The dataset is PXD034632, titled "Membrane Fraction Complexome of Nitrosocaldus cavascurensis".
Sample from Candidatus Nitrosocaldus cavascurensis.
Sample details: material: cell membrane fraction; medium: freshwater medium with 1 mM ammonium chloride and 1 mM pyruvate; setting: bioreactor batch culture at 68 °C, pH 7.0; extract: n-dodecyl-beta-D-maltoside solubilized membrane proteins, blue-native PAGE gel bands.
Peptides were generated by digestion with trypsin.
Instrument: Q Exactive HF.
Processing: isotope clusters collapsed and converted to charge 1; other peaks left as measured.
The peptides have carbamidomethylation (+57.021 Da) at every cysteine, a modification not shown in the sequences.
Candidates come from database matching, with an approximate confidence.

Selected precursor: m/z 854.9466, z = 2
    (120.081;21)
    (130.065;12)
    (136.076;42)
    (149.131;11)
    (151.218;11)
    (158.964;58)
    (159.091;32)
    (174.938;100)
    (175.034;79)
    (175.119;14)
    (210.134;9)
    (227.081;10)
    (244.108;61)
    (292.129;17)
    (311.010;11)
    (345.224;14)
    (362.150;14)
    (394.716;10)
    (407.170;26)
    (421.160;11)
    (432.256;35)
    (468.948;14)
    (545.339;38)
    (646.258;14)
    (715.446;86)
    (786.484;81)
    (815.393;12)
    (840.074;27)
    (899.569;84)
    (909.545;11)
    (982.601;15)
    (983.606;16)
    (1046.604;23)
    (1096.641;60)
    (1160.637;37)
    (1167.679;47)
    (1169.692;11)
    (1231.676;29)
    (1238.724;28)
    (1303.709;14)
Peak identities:
mz,ion
175.12,y1 +R
345.22,y3 +GL
432.26,y4 +S
545.34,y5 +I
715.45,y7 +GI
786.48,y8 +A
899.57,y9 +L
1046.60,y10 +M[+15.9949]
1160.64,y11 +N
1231.68,y12 +A
244.11,b2 +WG
407.17,b3 +Y
982.60,y10-64
1096.64,y11-64
1167.68,y12-64
1238.72,y13-64
646.26,b6-17
292.13,internal-GYA
136.08,imm. Y
159.09,imm. W
983.61,y10-64 iso1
Top hit: WGYAANM[+15.9949]LAGIISGLR
How sure: almost certain
Alternative assignments: -
Elemental formula: C77H121N21O21S
Calculated mass: 1707.8767 Da
Precursor mass error: +1.2 ppm
Share of listed intensity explained: 64%
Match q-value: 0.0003
Residues the ladder does not order: W1-G2, G10-I11, G14-L15